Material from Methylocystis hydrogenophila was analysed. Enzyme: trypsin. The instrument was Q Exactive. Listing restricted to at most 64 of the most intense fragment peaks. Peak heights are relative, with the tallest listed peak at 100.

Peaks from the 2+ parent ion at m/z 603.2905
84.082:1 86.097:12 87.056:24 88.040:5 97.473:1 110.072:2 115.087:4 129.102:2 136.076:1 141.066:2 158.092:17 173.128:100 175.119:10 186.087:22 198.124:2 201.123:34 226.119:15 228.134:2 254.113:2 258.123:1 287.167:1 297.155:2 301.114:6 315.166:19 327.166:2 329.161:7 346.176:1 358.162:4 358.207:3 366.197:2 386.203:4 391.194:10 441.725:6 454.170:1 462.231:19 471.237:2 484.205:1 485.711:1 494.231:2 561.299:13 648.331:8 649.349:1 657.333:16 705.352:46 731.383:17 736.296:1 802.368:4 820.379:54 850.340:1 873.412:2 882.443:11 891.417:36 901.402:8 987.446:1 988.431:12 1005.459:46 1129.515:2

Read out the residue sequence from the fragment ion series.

The precursor sits at m/z 603.2905 with charge 2+, so the neutral mass is 1204.566 Da.

y ladder from the C-terminus, baseline water + proton = 19.018:
y1 175.119: +156.101 = R
y3 391.194: +216.075 = tentatively D + T, or E + S, order unknown
y4 462.231: +71.037 = A
y5 561.299: +99.068 = V
y6 648.331: +87.032 = S
y7 705.352: +57.021 = G
y8 820.379: +115.027 = D
y9 891.417: +71.038 = A
y10 1005.459: +114.042 = N
The gap from the last y ion to the whole peptide (MH+) is 200.11, which corresponds to tentatively L/I + S, or T + V, order unknown

The b series is read from the N-terminus and starts from a proton (1.007):
b2 201.123: +200.116 = tentatively L/I + S, or T + V, order unknown
b3 315.166: +114.043 = N
b4 386.203: +71.037 = A

Combined: {200.116}NADGSVA{216.075}R. These steps give only the mass of each gap.

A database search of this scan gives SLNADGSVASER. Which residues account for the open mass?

SL weighs 200.116, for the gap of 200.116.
SE weighs 216.075, for the gap of 216.075.
Calculated mass 1204.568 Da; observed 1204.566 Da.

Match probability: 99%
Peak labels:
173.128  a(2)
820.379  y(8)
705.352  y(7)
1005.459  y(10)
891.417  y(9)
201.123  b(2)
87.056  N immonium
186.087  int(NA)
315.166  b(3)
462.231  y(4)
158.092  y(1)-17
561.299  y(5)
988.431  y(10)-17
86.097  L/I immonium
391.194  y(3)
175.119  y(1)
648.331  y(6)
301.114  int(NAD)
88.040  D immonium
386.203  b(4)
802.368  y(8)-18
358.207  a(4)
228.134  int(LN)
297.155  b(3)-18
494.231  y(10)-18(2+)
873.412  y(9)-18
987.446  y(10)-18
484.205  b(5)-17
Likely also present: HDSNPANNPQPPAQYR, charge 3, m/z 602.61; its peaks: b(4) 454.170, y(6) 731.383, b(7) 736.296, b(8) 850.340